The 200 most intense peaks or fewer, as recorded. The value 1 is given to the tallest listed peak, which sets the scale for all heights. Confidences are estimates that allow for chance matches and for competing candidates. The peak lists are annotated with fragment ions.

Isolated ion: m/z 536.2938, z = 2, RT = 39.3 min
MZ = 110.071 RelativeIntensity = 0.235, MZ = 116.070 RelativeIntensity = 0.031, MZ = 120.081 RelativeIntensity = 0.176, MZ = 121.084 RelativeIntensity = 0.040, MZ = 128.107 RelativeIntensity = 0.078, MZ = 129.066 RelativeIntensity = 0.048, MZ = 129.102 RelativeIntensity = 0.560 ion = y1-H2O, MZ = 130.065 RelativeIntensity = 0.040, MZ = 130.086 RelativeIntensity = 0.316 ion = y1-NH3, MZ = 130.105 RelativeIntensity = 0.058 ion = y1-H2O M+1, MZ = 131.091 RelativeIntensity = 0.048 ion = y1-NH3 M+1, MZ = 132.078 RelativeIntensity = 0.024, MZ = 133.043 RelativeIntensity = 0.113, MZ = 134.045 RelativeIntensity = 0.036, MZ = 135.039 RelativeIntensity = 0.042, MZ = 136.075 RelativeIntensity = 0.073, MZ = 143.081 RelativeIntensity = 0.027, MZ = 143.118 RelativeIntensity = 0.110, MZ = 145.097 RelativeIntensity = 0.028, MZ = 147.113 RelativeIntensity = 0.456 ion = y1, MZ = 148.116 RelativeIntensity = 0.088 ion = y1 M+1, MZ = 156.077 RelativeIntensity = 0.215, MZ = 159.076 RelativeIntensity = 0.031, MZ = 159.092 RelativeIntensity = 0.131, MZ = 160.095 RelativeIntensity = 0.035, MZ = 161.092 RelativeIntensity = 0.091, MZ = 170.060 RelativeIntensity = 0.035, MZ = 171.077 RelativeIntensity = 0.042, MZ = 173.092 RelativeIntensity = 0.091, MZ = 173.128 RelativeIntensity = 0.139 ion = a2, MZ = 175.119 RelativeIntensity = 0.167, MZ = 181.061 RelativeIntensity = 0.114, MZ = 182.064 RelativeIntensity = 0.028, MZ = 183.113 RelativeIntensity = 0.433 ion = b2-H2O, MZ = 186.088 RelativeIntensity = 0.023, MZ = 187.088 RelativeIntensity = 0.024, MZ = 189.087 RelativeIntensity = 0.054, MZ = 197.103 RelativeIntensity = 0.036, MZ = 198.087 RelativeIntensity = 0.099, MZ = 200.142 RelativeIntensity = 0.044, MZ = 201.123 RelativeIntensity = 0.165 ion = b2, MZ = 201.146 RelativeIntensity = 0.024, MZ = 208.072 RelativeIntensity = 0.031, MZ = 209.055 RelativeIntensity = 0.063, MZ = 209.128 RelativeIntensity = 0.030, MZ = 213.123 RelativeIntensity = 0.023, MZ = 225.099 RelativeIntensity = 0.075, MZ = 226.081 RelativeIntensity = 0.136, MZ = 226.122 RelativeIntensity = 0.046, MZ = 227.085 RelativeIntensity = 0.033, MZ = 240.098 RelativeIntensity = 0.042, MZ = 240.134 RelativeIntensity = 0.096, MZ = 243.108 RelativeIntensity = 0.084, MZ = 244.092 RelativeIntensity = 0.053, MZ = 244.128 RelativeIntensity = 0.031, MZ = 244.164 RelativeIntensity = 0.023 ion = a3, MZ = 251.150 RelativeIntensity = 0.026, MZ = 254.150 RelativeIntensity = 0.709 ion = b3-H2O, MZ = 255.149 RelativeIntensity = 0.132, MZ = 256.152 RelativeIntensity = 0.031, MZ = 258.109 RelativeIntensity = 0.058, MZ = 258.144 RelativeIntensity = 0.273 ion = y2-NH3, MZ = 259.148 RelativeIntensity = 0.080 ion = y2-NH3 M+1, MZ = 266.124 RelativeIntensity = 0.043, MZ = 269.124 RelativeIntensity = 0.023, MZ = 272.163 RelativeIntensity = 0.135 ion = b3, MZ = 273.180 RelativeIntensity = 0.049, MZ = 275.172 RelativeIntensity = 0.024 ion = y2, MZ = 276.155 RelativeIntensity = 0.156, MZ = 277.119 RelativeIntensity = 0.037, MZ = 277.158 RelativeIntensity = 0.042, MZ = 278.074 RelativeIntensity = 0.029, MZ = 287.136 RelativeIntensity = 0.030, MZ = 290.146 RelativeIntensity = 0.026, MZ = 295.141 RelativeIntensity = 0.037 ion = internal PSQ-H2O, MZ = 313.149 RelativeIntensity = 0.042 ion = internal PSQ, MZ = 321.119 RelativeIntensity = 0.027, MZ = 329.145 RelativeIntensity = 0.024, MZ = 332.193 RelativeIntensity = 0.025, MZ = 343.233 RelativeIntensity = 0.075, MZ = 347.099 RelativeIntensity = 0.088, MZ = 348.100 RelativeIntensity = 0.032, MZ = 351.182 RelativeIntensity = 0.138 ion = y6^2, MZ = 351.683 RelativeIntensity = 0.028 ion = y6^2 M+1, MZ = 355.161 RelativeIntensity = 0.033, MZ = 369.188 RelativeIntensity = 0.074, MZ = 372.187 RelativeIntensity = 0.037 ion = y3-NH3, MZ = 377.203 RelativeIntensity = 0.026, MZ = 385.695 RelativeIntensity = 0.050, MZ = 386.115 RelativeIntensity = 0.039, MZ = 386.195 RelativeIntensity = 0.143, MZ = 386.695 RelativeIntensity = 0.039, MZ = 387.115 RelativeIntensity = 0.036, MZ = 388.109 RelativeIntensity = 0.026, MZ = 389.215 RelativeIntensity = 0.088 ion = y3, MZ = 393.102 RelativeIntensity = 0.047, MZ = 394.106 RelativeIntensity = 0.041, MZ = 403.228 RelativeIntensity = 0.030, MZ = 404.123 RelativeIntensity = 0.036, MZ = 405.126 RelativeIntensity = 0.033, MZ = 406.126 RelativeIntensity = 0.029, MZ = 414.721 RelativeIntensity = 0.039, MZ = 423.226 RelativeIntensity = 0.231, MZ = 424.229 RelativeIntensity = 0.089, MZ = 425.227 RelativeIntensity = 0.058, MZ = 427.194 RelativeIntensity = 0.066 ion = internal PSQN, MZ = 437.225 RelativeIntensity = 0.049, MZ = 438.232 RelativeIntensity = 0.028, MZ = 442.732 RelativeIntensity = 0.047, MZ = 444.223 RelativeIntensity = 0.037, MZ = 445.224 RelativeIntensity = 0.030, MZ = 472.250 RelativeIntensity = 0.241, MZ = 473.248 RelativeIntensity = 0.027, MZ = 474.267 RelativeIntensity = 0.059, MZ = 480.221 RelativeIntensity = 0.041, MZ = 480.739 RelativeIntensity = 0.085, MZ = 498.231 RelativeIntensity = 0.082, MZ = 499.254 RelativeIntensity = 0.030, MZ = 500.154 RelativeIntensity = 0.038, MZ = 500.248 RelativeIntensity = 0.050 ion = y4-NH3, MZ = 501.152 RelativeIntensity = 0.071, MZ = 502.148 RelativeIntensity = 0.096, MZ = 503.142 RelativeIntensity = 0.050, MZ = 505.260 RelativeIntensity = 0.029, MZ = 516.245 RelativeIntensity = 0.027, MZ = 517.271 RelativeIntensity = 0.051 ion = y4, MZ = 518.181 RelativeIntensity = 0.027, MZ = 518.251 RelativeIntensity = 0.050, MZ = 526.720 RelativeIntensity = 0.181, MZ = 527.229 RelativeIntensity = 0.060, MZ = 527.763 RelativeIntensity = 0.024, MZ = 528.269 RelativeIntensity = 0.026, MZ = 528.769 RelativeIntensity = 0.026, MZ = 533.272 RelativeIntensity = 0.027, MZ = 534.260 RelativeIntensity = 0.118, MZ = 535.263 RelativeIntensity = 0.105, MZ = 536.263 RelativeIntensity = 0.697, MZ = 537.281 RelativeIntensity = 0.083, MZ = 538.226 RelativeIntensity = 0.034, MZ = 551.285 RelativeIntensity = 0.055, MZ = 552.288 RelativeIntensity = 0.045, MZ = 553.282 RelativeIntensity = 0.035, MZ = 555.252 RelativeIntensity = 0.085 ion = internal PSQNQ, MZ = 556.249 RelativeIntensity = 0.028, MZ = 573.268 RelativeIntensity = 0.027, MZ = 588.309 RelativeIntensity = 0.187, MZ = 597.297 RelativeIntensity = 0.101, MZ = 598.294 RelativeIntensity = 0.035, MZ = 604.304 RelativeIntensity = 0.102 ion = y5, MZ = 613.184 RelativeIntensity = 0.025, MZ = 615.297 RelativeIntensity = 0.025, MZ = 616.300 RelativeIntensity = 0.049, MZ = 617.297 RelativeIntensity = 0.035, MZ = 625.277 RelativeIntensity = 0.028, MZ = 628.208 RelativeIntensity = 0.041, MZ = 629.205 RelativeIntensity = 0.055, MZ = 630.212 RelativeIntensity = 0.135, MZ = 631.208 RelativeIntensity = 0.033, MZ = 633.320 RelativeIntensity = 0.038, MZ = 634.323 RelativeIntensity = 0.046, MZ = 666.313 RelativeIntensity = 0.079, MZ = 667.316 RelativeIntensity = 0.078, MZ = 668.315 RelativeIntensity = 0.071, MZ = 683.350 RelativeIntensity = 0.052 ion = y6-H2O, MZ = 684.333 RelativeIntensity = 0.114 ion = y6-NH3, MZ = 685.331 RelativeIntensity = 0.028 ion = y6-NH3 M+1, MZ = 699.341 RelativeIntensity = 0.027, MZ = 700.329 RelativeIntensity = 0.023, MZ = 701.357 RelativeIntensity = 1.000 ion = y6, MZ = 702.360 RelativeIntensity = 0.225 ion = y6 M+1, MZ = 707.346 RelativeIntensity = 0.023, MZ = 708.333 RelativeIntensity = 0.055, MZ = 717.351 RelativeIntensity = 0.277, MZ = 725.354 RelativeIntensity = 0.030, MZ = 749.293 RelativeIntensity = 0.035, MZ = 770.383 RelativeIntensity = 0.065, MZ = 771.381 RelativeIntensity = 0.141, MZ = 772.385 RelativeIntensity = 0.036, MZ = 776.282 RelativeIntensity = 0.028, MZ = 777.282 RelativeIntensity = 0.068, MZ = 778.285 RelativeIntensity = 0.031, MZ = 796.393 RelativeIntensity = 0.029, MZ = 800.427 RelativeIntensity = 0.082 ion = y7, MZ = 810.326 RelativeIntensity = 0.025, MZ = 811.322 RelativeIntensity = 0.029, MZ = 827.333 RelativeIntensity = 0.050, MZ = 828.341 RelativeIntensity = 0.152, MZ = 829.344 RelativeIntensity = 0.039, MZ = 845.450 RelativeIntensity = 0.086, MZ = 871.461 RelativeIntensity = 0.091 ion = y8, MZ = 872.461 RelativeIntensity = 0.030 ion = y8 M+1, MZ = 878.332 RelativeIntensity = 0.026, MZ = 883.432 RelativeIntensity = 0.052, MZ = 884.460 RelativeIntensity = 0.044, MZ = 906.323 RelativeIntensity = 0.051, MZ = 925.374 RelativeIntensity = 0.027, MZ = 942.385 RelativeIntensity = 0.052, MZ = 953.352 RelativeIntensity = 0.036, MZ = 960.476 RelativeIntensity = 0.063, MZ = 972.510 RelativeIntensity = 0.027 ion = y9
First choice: VTAVPSQNQK - very high
Mods: none
Intensity explained: 36%
Source protein: Transmembrane protein 214 (Tmem214, Q8BM55)
Residues: 95-104
Species: Mus musculus
Observed mass: 1070.573 Da

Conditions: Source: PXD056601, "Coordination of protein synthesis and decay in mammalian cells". The sample was sourced from Mus musculus. Proteins were proteolysed with trypsin. Spectra were recorded on Orbitrap Exploris 480 using HCD fragmentation.